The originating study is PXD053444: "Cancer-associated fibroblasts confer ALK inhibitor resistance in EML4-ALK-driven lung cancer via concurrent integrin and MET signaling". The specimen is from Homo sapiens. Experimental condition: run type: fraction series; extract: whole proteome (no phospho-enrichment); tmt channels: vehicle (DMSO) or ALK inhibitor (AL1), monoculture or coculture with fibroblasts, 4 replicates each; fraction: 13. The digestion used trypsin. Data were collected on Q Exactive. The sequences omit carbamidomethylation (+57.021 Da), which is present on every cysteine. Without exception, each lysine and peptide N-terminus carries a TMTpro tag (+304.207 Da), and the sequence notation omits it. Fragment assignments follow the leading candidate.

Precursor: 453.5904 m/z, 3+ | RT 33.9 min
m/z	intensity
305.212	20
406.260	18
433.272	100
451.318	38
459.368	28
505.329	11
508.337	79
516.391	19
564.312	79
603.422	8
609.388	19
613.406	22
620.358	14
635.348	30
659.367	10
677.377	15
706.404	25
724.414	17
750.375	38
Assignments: {"433.272": "b1", "564.312": "b2", "508.337": "y2", "750.375": "b4", "451.318": "y1", "635.348": "b3", "706.404": "y4-H2O", "305.212": "whole tag", "609.388": "y3", "724.414": "y4"}
Match: QMADTGK
Estimated probability: 99%
Mods: only the fixed ones
Theoretical neutral mass: 1357.7521 Da
Precursor error: -2.0 ppm
Share of listed intensity explained: 75%
Cleavages seen: 6 of 6
Order not shown by the fragments: none